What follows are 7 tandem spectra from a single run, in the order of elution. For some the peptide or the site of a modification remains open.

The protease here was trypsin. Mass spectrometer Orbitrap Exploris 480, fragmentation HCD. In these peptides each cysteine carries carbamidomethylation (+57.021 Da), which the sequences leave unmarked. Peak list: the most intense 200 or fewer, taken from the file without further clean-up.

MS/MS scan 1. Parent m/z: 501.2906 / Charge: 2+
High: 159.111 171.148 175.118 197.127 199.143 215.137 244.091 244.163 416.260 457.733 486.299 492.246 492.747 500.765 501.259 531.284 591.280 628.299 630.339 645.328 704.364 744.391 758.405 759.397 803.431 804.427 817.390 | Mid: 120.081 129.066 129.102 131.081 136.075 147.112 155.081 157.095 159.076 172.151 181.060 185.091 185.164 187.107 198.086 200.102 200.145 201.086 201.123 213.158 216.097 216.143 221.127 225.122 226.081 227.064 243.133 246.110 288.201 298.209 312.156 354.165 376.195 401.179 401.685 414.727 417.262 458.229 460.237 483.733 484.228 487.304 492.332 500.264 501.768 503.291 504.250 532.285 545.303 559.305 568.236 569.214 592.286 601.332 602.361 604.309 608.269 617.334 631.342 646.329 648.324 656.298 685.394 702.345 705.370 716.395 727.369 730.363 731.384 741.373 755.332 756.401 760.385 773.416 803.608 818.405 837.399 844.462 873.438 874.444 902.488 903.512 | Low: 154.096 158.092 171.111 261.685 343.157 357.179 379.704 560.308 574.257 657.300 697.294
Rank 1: VVVLSNTNR
Estimated probability: 90%
Formula: C42H76N14O14; Share of listed intensity explained: 26%
Peak annotations: 175.118 (y1); 504.250 (y4); 591.280 (y5); 704.364 (y6); 803.431 (y7); 199.143 (b2); 298.209 (b3); 158.092 (y1-NH3); 574.257 (y5-NH3); 171.148 (a2); 172.151 (a2 isotope); 200.145 (b2 isotope); 592.286 (y5 isotope); 705.370 (y6 isotope); 804.427 (y7 isotope)

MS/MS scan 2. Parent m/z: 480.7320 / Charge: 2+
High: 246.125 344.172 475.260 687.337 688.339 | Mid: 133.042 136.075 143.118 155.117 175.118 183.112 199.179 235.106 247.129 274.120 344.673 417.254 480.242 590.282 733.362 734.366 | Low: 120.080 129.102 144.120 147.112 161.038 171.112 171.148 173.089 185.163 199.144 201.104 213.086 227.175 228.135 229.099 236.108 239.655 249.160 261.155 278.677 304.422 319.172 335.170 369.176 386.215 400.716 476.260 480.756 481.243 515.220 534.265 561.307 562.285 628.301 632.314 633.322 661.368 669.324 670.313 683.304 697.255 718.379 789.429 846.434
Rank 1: CLPDGVGSR
Estimated probability: 95%
Formula: C38H65N13O14S; Share of listed intensity explained: 66%
Peak annotations: 175.118 (y1); 319.172 (y3); 475.260 (y5); 590.282 (y6); 687.337 (y7); 344.172 (y7++); 400.716 (y8++); 274.120 (b2); 669.324 (y7-H2O); 670.313 (y7-NH3); 335.170 (y7-H2O++); 133.042 (a1); 246.125 (a2); 213.086 (int. PD); 369.176 (int. PDGV); 247.129 (a2 isotope); 344.673 (y7++ isotope); 476.260 (y5 isotope); 688.339 (y7 isotope)

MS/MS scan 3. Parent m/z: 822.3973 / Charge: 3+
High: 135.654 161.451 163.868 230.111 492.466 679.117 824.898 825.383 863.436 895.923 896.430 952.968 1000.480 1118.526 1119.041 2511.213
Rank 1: TQSSASLAASYAAQQHPQAAASYR
Estimated probability: 60%
Peak annotations: 863.436 (y8); 1000.480 (y9); 824.898 (y15++); 895.923 (y17++); 1118.526 (y22++); 230.111 (b2)

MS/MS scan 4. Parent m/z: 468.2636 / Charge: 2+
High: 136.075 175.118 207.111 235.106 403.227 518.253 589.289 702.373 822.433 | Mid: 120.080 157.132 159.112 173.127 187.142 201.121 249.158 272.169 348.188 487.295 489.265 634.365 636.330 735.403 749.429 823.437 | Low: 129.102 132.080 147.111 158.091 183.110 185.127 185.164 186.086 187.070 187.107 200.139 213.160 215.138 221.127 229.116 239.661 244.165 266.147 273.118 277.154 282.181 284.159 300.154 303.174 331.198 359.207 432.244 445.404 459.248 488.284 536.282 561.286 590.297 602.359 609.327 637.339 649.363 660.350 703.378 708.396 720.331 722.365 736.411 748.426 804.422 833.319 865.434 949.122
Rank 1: ISVFGTSPK
Estimated probability: 99%
Formula: C43H70N10O13; Share of listed intensity explained: 18%
Peak annotations: 147.111 (y1); 244.165 (y2); 331.198 (y3); 432.244 (y4); 489.265 (y5); 636.330 (y6); 735.403 (y7); 822.433 (y8); 201.121 (b2); 129.102 (y1-H2O); 804.422 (y8-H2O); 183.110 (b2-H2O); 282.181 (b3-H2O); 173.127 (a2); 120.080 (imm(F)); 637.339 (y6 isotope); 736.411 (y7 isotope); 823.437 (y8 isotope)

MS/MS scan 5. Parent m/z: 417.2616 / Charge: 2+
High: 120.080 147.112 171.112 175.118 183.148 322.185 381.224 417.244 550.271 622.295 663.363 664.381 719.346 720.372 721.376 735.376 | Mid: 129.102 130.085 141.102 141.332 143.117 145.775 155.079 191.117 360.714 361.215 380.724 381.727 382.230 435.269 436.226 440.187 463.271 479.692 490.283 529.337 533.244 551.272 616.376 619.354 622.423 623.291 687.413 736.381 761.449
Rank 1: no peptide assigned

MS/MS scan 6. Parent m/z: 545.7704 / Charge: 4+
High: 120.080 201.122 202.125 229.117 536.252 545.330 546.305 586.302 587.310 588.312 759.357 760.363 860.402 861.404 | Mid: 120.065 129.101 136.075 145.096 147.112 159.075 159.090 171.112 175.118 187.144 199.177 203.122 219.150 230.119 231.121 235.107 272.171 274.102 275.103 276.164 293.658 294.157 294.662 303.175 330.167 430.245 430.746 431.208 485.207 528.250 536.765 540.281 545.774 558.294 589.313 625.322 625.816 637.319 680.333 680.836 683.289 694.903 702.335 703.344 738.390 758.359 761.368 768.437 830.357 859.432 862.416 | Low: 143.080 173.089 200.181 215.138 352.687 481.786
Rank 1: not identified

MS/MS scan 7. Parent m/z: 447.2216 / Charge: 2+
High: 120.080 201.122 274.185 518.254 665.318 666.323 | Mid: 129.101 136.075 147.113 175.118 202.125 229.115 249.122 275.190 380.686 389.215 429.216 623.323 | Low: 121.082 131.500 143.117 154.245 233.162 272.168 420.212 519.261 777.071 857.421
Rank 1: DLFEDVR
Estimated probability: 90%
Formula: C39H60N10O14; Share of listed intensity explained: 84%
Peak annotations: 175.118 (y1); 274.185 (y2); 389.215 (y3); 518.254 (y4); 665.318 (y5); 229.115 (b2); 201.122 (a2); 120.080 (imm(F)); 121.082 (imm(F) isotope); 202.125 (a2 isotope); 275.190 (y2 isotope); 519.261 (y4 isotope); 666.323 (y5 isotope)